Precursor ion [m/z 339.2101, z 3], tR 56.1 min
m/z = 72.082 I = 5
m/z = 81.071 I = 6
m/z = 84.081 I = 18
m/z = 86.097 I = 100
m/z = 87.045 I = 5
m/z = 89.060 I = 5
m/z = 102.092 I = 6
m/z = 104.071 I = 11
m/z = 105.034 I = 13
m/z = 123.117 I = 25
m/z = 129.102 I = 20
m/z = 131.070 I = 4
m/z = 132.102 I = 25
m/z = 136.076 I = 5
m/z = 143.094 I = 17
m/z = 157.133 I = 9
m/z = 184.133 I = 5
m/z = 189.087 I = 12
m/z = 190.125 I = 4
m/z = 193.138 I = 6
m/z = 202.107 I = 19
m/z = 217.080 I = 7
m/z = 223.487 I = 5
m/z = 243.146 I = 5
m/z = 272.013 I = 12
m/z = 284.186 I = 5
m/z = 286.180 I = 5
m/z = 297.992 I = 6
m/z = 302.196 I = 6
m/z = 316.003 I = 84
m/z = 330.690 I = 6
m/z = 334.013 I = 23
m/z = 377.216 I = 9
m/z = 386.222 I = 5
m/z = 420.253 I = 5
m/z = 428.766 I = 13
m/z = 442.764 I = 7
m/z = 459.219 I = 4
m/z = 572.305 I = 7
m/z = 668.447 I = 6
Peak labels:
* 132.102 = y1 +L
* 217.080 = b2 +SE
* 459.219 = b4 +KN
* 572.305 = b5 +L
* 386.222 = b7²⁺ +KA
* 442.764 = b8²⁺ +L
* 377.216 = b7-H2O²⁺
* 189.087 = a2
* 84.081 = imm(K-NH3)
* 86.097 = imm(L/I)
Candidates, best first:
* SEKNLKALL [0.90]
* KKDEALKAL [0.10]
Modifications: none; Molecular formula: C45H82N12O14; Monoisotopic mass: 1014.6073 Da; Bond coverage: 5 of 8; Organism: Homo sapiens; Observed mass: 1014.608 Da

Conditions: Sampled organism(s): Homo sapiens. The sample: strain: HMy2.C1R transfected with HLA-B*40:02; material: B lymphoblastoid cells; extract: HLA class I-bound peptides (W6/32 immunoaffinity, acid elution). These are peptides measured without any protease digest. Instrument: Q Exactive, HCD.